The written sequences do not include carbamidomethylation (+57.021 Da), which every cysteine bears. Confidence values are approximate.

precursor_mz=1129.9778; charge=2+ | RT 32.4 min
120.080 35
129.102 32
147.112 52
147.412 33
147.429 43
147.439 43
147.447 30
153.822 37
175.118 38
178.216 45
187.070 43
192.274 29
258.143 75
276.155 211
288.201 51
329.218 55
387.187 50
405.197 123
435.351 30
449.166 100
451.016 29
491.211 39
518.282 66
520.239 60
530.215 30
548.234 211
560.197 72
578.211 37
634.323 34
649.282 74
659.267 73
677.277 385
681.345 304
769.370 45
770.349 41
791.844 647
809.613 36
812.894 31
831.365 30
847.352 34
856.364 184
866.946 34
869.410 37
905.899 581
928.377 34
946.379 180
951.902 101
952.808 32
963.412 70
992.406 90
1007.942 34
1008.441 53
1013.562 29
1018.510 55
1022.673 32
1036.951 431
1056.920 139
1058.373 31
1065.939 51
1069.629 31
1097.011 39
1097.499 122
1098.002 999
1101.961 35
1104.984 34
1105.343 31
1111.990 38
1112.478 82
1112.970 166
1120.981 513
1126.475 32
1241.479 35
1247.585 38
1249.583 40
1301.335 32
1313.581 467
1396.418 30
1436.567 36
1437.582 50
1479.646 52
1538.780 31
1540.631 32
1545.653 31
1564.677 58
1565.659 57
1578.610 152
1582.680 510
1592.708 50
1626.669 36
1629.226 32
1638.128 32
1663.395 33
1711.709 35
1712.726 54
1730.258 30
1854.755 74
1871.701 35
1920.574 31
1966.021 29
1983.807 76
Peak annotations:
y1	147.112
y2	276.155
y3	405.197
y4	518.282
y5	681.345
y11	1313.581
y14	1582.680
y14^2	791.844
y15	1711.709
y15^2	856.364
y16^2	905.899
y17^2	963.412
y18^2	1036.951
b2	187.070
b4	449.166
b5	548.234
b6	677.277
b9	946.379
b15	1578.610
b17	1854.755
b18	1983.807
b18^2	992.406
b19^2	1056.920
y1-H2O	129.102
y2-H2O	258.143
y3-H2O	387.187
y14-H2O	1564.677
y14-NH3	1565.659
y15-H2O^2	847.352
b6-H2O	659.267
a5	520.239
a6	649.282
p-H2O^2	1120.981
internal EFDV	491.211
imm(F)	120.080
y15 M+1	1712.726
Match: GEFDVEPGDGGSRCDYLEEK (0.99)
Chemical formula: C94H139N25O38S; Precursor error: -1.0 ppm; Intensity explained: 63%; Backbone bonds with an ion: 11 of 19; Order not shown by the fragments: G1-E2, P7-D9, G10-D15

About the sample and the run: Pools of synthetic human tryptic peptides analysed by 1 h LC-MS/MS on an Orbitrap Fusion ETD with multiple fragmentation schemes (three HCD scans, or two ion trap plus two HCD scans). Experimental condition: run type: standard. The data were collected using HCD fragmentation. These are synthetic peptides, not a digest.